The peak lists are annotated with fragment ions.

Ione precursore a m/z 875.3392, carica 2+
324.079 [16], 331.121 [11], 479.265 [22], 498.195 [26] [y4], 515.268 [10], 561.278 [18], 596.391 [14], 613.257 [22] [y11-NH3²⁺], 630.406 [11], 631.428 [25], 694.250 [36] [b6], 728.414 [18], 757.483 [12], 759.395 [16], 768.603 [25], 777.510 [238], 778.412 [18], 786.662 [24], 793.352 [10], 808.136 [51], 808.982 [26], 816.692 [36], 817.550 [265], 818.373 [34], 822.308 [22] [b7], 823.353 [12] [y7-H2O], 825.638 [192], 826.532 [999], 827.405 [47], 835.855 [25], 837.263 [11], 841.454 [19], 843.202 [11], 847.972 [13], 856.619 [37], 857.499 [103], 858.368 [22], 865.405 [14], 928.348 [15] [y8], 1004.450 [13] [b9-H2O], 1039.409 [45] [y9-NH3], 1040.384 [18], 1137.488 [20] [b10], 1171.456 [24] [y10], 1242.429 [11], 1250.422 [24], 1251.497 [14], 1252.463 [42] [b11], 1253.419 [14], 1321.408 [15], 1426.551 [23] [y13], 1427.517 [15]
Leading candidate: RS(+79.97)PSADQSLDDS(+79.97)PSK [uncertain]; or RS(+79.97)PSADQSLDDSPS(+79.97)K [outside chance]; or RSPS(+79.97)ADQSLDDS(+79.97)PSK [outside chance]
Protein: Potassium voltage-gated channel subfamily KQT member 2 (Kcnq2, Q9Z351); Location: 437-451; Protein's organism: Mus musculus; Observed mass: 1748.664 Da

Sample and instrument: Sample: Mus musculus. The sample: material: hippocampus; time: 9 months of age; extract: TiO2-enriched phosphopeptides. The digesting enzyme was trypsin. Mass spectrometer: LTQ Orbitrap Elite. Fragmentation method: CID.